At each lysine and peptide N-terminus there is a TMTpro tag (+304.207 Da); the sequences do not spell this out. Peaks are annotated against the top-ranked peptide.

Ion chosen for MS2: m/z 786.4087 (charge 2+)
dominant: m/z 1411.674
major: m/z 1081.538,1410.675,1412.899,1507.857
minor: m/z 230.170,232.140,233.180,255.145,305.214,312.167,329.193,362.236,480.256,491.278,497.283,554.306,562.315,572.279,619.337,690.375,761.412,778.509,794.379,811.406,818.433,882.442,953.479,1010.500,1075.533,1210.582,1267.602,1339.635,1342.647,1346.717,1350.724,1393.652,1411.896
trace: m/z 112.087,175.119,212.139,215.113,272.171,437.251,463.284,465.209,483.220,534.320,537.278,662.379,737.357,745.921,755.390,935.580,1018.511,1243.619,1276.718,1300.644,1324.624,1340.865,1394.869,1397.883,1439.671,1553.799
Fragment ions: 112.087 = immonium R-NH3; 175.119 = y(1); 255.145 = y(2)-NH3; 272.171 = y(2); 305.214 = whole tag; 312.167 = y(3)-NH3; 329.193 = y(3); 362.236 = b(1); 463.284 = a(2); 480.256 = y(5)-NH3; 483.220 = internal P[Oxidation]SGPAG; 491.278 = b(2); 497.283 = y(5); 534.320 = a(3); 537.278 = y(6)-NH3; 554.306 = y(6); 562.315 = b(3); 619.337 = b(4); 662.379 = a(5); 690.375 = b(5); 737.357 = y(8)-NH3; 761.412 = b(6); 794.379 = y(9)-NH3; 811.406 = y(9); 818.433 = b(7); 882.442 = y(10); 953.479 = y(11); 1010.500 = y(12); 1018.511 = b(9); 1075.533 = b(10); 1081.538 = y(13); 1210.582 = y(14); 1243.619 = b(12); 1300.644 = b(13)
Rank 1: GEAGAAGP[Oxidation]SGPAGPR
Chance of being right: 75%
Precursor neutral mass: 1570.803 Da

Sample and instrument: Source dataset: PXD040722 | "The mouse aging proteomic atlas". The origin of the sample is Mus musculus. Experimental condition: strain: C57BL/6J; genotype: wild type; mixed in run: ages 6, 15, 24 and 30 months. Digest: trypsin. Tandem mass spectra were obtained on Orbitrap Fusion Lumos.